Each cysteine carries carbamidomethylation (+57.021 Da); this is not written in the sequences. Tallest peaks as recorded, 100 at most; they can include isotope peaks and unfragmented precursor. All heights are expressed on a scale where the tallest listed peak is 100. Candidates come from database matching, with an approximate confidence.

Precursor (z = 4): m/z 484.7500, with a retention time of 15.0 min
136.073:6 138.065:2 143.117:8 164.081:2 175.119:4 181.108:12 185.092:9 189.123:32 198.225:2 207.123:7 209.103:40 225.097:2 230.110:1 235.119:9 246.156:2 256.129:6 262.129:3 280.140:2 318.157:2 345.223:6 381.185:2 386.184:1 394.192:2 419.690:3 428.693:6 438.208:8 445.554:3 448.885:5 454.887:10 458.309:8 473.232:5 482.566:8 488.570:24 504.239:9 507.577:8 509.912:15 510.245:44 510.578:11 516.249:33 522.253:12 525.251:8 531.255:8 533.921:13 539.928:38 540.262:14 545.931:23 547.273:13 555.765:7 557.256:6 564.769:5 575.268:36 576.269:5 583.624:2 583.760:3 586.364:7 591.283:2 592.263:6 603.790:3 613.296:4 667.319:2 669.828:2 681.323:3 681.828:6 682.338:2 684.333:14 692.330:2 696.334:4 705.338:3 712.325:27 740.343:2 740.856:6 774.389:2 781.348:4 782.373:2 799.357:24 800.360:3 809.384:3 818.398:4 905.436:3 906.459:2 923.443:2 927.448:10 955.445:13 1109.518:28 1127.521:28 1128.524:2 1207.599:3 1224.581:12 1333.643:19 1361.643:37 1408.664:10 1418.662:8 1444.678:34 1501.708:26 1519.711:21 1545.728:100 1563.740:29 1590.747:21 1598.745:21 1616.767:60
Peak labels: 189.12 is y2, 209.10 is b2, 280.14 is b3, 381.19 is b4, 438.21 is b5, 575.27 is b6, 712.33 is b7, 799.36 is b8, 428.69 is b9++, 955.45 is b10, 1127.52 is b12, 1224.58 is b13, 1361.64 is b14, 681.32 is b14++, 1563.74 is b16, 782.37 is b16++, 262.13 is b3-H2O, 557.26 is b6-H2O, 781.35 is b8-H2O, 419.69 is b9-H2O++, 1109.52 is b12-H2O, 603.79 is b13-H2O++, 1444.68 is b15-H2O, 1545.73 is b16-H2O, 1616.77 is b17-H2O, 181.11 is a2, 547.27 is a6, 684.33 is a7, 927.45 is a10, 1333.64 is a14, 207.12 is internal-PH-CO, 225.10 is internal-HS, 235.12 is internal-PH, 576.27 is b6 iso1, 800.36 is b8 iso1, 1128.52 is b12 iso1
Peptide: HAATGHHSGVTAPHTTALAV [99%]
Mods: none | Formula: C83H130N28O26 | Calculated monoisotopic mass: 1934.9711 Da | Precursor mass error: -0.1 ppm | Matched intensity: 54% | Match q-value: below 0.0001 | Protein: Uncharacterized protein (SMACR_02424, A0A8S8ZNQ4) | Position in protein: 273-292 | Protein's organism: Sordaria macrospora | Observed mass: 1934.971 Da

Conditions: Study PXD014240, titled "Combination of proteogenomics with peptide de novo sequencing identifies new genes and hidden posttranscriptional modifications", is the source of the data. Species: Sordaria macrospora. The sample: strain: R19027 (wild type); genotype: wild type; genome: PRJNA391581; material: mycelium; time: 7 days; medium: BMM liquid medium; method: trypsin digestion, pH 8. Proteins were proteolysed with trypsin.